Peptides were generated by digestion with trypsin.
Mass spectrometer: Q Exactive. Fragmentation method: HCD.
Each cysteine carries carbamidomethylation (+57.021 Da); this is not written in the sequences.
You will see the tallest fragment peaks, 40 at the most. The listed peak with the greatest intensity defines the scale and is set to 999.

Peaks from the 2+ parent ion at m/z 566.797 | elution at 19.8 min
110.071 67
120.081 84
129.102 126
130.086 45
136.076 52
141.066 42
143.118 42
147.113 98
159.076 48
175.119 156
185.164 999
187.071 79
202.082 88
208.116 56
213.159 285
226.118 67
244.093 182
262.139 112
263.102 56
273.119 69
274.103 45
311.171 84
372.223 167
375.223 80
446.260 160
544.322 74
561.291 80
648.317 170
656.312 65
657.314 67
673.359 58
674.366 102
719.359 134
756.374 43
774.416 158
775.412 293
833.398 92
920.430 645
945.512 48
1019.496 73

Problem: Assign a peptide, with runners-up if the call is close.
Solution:
1. LVSNASDALDK, near certain

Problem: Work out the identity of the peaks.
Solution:
ion	m/z
a2	185.164
y9	920.430
b2	213.159
y6	648.317
y4	446.260
y7	719.359
y1-H2O	129.102
y2	262.139
y1	147.113
y8	833.398
SN internal	202.082
y3	375.223
y5	561.291
DA internal	187.071
y10	1019.496
SNA internal	273.119
AS internal	159.076
y1-NH3	130.086
ASD internal	274.103
AS-H2O internal	141.066